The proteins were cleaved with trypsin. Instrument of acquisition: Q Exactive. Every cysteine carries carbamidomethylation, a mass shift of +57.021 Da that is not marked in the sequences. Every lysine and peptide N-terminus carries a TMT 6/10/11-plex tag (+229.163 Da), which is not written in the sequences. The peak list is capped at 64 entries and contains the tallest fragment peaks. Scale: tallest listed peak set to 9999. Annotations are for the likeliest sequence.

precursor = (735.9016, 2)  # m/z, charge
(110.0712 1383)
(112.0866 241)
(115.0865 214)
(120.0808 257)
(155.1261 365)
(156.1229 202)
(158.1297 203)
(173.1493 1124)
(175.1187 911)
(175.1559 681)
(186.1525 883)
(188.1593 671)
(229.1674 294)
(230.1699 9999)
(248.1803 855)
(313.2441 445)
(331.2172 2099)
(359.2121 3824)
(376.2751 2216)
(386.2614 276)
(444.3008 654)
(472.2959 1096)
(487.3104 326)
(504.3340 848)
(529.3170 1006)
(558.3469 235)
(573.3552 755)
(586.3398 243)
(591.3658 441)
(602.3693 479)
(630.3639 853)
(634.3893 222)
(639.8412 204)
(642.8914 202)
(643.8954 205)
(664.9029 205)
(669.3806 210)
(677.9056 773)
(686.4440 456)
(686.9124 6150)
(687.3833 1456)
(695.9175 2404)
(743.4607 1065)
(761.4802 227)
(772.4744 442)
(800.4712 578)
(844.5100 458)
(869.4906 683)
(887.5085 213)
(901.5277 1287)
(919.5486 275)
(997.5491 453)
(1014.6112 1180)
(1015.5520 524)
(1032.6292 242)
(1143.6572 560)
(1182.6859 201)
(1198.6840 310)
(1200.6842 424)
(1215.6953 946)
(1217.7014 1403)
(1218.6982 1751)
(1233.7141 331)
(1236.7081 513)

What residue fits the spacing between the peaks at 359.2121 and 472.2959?
A difference of 113.0838 is observed; it matches leucine or isoleucine (L/I), residue mass 113.0841.

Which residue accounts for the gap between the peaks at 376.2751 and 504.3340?
The difference is 128.0589, which corresponds to glutamine (Q), residue mass 128.0586.

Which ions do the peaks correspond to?
cleaved tag (230.1699), a1 (331.2172), b1 (359.2121), y1 (376.2751), a2 (444.3008), b2 (472.2959), y2-NH3 (487.3104), y2 (504.3340), b3 (529.3170), y3-H3PO4 (573.3552), a4 (602.3693), b4 (630.3639), b5-H2O (669.3806), y4-H3PO4 (686.4440), parent-H3PO4(2+) (686.9124), b5 (687.3833), y5-H3PO4 (743.4607), a6 (772.4744), b6 (800.4712), y6-H3PO4 (844.5100), b7-H3PO4 (869.4906), y7-H3PO4 (901.5277), b8-H3PO4 (997.5491), y8-H3PO4 (1014.6112)

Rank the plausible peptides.
ELGTGLS(ph)QK (99%)

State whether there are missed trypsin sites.
No.

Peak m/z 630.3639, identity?
At m/z 630.3639 the ion is b4, which denotes the first 4 residues (ELGT), charge 1+.

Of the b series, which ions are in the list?
b1, b2, b3, b4, b5 and b6.

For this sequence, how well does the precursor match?
By calculation the m/z is 735.9021, which means an error of -0.7 ppm.